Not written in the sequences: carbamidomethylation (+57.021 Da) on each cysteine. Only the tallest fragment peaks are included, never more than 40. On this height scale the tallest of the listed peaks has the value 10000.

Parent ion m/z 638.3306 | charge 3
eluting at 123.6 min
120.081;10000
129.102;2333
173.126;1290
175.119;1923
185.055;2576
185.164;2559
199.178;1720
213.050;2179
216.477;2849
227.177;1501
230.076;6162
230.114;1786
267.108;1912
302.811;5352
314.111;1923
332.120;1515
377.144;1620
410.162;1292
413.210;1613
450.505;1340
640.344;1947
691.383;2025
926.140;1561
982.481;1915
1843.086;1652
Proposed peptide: DNFLLVTQNIDNLHEK
Chance of being right: 0.90
Taxon: Proteus mirabilis
Peak annotations:
mz,ion
120.081,immonium F
129.102,y1-H2O
213.050,b2-NH3
230.076,b2
230.114,internal TQ
267.108,internal HE
377.144,b3
413.210,y3
640.344,y5
982.481,y8

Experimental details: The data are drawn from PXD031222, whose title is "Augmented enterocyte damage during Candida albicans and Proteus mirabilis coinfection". The study's record names Candida albicans and Proteus mirabilis HI4320. Conditions of this sample: strain: HI4320; medium: KBM cell culture medium; treatment: none (unconditioned medium); time: 5 h. For digestion, trypsin was used. Instrument for these spectra: Q Exactive HF.